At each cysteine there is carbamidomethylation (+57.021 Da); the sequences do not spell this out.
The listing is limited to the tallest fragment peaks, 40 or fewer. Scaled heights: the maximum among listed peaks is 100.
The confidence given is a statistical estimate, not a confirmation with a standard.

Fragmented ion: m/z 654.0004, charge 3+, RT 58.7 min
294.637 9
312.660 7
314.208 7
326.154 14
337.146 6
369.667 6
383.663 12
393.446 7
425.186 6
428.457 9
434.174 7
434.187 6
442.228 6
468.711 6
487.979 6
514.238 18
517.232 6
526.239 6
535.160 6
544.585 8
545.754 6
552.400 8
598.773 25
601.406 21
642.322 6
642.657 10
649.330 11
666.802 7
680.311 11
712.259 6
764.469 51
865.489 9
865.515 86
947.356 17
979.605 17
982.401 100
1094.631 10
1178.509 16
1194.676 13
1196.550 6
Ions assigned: b8 (982.401), y7 (865.515), y6 (764.469), b10++ (598.773), y5 (601.406), b4 (514.238), b10-H2O (1178.509), b5++ (326.154), y10 (1194.676), b6++ (383.663), b11++ (680.311), internal ILS (314.208), b10 (1196.550), b7-H2O++ (425.186), b7++ (434.187)
Match: RNENHDTDITYLILSR
Confidence in the match: 99%
Molecular formula: C83H134N26O29; Precursor error: -0.8 ppm; Intensity explained: 66%; Cleavages seen: 8 of 15; Neutral mass: 1958.979 Da

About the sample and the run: Digestion protease: trypsin. The data come from timsTOF Pro.